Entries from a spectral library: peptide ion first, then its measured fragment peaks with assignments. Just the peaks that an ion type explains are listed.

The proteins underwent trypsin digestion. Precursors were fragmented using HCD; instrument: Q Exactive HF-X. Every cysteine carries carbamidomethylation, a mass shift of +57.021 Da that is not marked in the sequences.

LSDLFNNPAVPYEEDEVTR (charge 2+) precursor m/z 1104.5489
259.0958 7 int(EE)
316.1543 12 b3
344.1491 7 int(DEV)
401.2449 5 a4
429.2408 4 b4
463.2248 5 int(SDLF)
473.1937 21 int(EDEV)
504.2850 6 y4
576.3082 4 b5
673.3275 3 b6-NH3
690.3584 4 b6
787.3729 12 b7-NH3
804.3981 7 b7
955.4660 4 b9-NH3
1054.5369 7 b10-NH3
1071.5615 5 b10
1095.5431 4 p-H2O 2+
1137.5199 100 y9
1236.5883 9 y10
1307.6277 4 y11
1404.6808 34 y12
1518.7278 5 y13
1632.7662 5 y14
Reliability: 90%

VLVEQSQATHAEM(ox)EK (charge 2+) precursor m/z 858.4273
147.1145 14 y1
185.1674 43 a2
213.1628 100 b2
229.1218 19 int(VE)
312.2319 34 b3
357.1827 14 int(VEQ)
441.2790 15 b4
552.2437 17 y4
569.3394 11 b5
623.2777 22 y5
638.2954 15 y11 2+
693.8164 15 y12-H2O 2+
702.8159 36 y12 2+
720.3499 17 y13-CH4SO 2+
743.8454 10 y13-NH3 2+
752.3506 64 y13 2+
760.3403 30 y6
797.3851 11 y7-CH4SO
808.8975 17 y14 2+
826.4293 89 p-CH4SO 2+
849.4227 26 p-H2O 2+
849.9127 26 p-NH3 2+
861.3899 22 y7
932.4320 24 y8
1060.4955 16 y9
1147.5188 42 y10
1164.6116 11 b11
1258.5574 13 y11-NH3
1275.5806 26 y11
1340.6267 12 y12-CH4SO
1503.6892 10 y13
Reliability: 99%

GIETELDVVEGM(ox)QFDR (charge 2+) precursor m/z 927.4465
143.1198 70 a2
171.1150 59 b2
175.1213 40 y1
213.0897 27 int(ET-H2O)
231.1004 32 int(ET)
290.1498 16 y2
300.1594 33 b3
342.1335 22 int(ETE-H2O)
344.1856 13 int(IET)
360.1439 14 int(ETE)
383.1976 26 b4-H2O
401.2085 25 b4
437.2176 18 y3
459.2145 16 int(TELD)
512.2410 44 b5-H2O
530.2516 30 b5
565.2799 17 y4
625.3256 17 b6-H2O
643.3380 12 b6
705.3400 33 y6-CH4SO
740.3564 11 b7-H2O
758.3657 15 b7
769.3393 78 y6
834.3846 36 y7-CH4SO
839.4253 10 b8-H2O
857.4362 21 b8
898.3830 87 y7
933.4542 46 y8-CH4SO
997.4526 100 y8
1032.5219 22 y9-CH4SO
1096.5233 45 y9
1147.5518 43 y10-CH4SO
1211.5507 78 y10
1260.6416 26 y11-CH4SO
1324.6376 44 y11
1453.6842 13 y12
1554.7278 10 y13
Reliability: 99%